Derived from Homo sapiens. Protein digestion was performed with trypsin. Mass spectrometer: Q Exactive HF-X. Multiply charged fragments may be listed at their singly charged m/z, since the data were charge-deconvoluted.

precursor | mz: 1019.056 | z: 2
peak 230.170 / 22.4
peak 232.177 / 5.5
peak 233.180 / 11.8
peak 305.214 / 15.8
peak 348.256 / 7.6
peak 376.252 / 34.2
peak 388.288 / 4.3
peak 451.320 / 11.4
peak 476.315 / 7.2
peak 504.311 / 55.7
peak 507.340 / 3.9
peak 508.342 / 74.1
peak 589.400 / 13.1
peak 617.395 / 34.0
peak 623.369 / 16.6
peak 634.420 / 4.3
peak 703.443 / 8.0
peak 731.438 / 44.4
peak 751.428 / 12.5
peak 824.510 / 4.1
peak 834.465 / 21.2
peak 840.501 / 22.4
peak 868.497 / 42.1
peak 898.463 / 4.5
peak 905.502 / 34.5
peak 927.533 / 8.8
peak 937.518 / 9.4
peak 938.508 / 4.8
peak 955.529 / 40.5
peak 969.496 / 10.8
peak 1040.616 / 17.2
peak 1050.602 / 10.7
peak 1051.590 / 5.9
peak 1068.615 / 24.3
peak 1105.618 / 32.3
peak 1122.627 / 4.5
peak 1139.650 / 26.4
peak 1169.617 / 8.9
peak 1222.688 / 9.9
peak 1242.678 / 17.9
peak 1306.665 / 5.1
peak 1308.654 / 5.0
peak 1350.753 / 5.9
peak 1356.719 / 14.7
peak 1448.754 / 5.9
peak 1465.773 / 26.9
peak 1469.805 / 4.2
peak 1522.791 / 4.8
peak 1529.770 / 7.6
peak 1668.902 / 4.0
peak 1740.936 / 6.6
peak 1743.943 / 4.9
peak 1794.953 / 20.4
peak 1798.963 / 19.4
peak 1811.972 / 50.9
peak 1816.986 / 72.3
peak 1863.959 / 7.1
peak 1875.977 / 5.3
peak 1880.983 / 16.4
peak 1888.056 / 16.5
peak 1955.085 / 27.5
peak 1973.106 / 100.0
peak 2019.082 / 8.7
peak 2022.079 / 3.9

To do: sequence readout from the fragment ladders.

At charge 2+, a precursor m/z of 1019.056 gives a neutral mass of 2036.097 Da.

Beginning at water plus a proton (19.018), read the y ions from the C-terminus:
y1 451.320: +432.302 = K(+304.21)
y2 508.342: +57.022 = G
y3 623.369: +115.027 = a mass that would fit D
y4 751.428: +128.059 = Q
y5 898.463: +147.035 = M(+15.99)
y6 969.496: +71.033 = A
y8 1169.617: +200.121 = a gap that could be L/I + S, or T + V
y9 1306.665: +137.048 = H
MH+ exceeds the last y ion by 730.44, corresponding to a gap that this step does not resolve

b-ion ladder, read starting at the N-terminus, from a single proton (1.007):
b1 376.252: +375.245 = A with the terminal +304.21
b2 504.311: +128.059 = Q
b3 617.395: +113.084 = L/I
b4 731.438: +114.043 = N
b5 868.497: +137.059 = H
b6 955.529: +87.032 = S
b7 1068.615: +113.086 = L/I
b8 1139.650: +71.035 = A
b(n) 1529.770: +390.120 = a gap that this step does not resolve
MH+ - H2O - last b ion: 489.32 = a gap that could be G + K(+304.21)

These singly charged ions give only part of the sequence: [+304.2071]-AQLNHSLAM[+15.9949]Q{115.027}GK[+304.2071]. Mass does not tell L from I, so L stands for either.

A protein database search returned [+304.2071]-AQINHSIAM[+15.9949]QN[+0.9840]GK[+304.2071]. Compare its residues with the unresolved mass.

- N[+0.9840]: calculated 115.027, observed 115.027
Peptide mass: 2036.097 Da (calculated).

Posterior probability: 99%
Annotation: tag ion (305.214), a1 (348.256), b1 (376.252), y1 (451.320), a2 (476.315), b2 (504.311), y2 (508.342), a3 (589.400), b3 (617.395), y3 (623.369), a4 (703.443), b4 (731.438), y4 (751.428), y5-CH4SO (834.465), a5 (840.501), b5 (868.497), y5 (898.463), y6-CH4SO (905.502), a6 (927.533), b6-H2O (937.518), b6-NH3 (938.508), b6 (955.529), y6 (969.496), a7 (1040.616), b7-H2O (1050.602), b7-NH3 (1051.590), b7 (1068.615), y8-CH4SO (1105.618), b8-NH3 (1122.627), b8 (1139.650), y8 (1169.617), b9-CH4SO (1222.688), y9-CH4SO (1242.678), y9 (1306.665), b10-CH4SO (1350.753), y10-CH4SO (1356.719), b11-CH4SO (1465.773), y11-CH4SO (1469.805), b12-CH4SO (1522.791), b11 (1529.770)